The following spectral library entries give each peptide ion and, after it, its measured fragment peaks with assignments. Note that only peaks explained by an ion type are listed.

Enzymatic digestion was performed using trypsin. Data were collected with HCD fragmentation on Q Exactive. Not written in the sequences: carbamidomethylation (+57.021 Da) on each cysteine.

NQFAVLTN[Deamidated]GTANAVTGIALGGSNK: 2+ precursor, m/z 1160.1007
226.0819=114 "b(2)-NH3",
243.1086=642 "b(2)",
261.1561=60 "y(2)",
318.1805=110 "int FAV",
348.1868=53 "y(3)",
373.1489=70 "b(3)-NH3",
390.1767=587 "b(3)",
405.2084=102 "y(4)",
444.1840=184 "b(4)-NH3",
461.2135=808 "b(4)",
462.2287=490 "y(5)",
532.2911=88 "a(5)",
543.2552=211 "b(5)-NH3",
560.2820=580 "b(5)",
575.3134=278 "y(6)",
628.3463=91 "y(7)-H2O",
645.3715=53 "a(6)",
646.3520=624 "y(7)",
656.3446=138 "b(6)-NH3",
673.3691=205 "b(6)",
756.4086=72 "b(7)-H2O",
757.3942=88 "b(7)-NH3",
774.4181=138 "b(7)",
816.4573=239 "y(9)",
917.5068=464 "y(10)",
1016.5745=176 "y(11)",
1087.6200=128 "y(12)",
1201.6552=173 "y(13)",
1272.6963=164 "y(14)",
1373.7411=142 "y(15)",
1430.7609=291 "y(16)",
1527.7810=81 "y(17)-H2O",
1528.7651=63 "y(17)-NH3",
1545.7852=706 "y(17)",
1628.8347=112 "y(18)-H2O",
1646.8352=999 "y(18)",
1741.9078=111 "y(19)-H2O",
1759.9178=787 "y(19)",
1858.9910=298 "y(20)",
1930.0247=137 "y(21)"
ID confidence: secure, 99%

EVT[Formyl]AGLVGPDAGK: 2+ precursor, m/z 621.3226
86.0971=367 "immonium L/I",
102.0554=246 "a(1)",
129.1023=208 "y(1)-H2O",
143.1179=192 "int GL-CO",
147.1126=136 "y(1)",
171.1128=93 "int GL",
201.1232=799 "a(2)",
204.1342=148 "y(2)",
211.1077=133 "b(2)-H2O",
229.1173=173 "b(2)",
242.1491=81 "int AGL",
275.1707=136 "y(3)",
340.1496=143 "b(3)-H2O",
358.1622=83 "b(3)",
411.1863=154 "b(4)-H2O",
468.2077=416 "b(5)-H2O",
487.2501=199 "y(5)",
544.2720=999 "y(6)",
581.2889=124 "b(6)-H2O",
643.3392=695 "y(7)",
756.4229=165 "y(8)",
813.4454=491 "y(9)",
884.4796=106 "y(10)",
995.5167=308 "y(11)-H2O",
1013.5319=133 "y(11)"
ID confidence: probable, 90%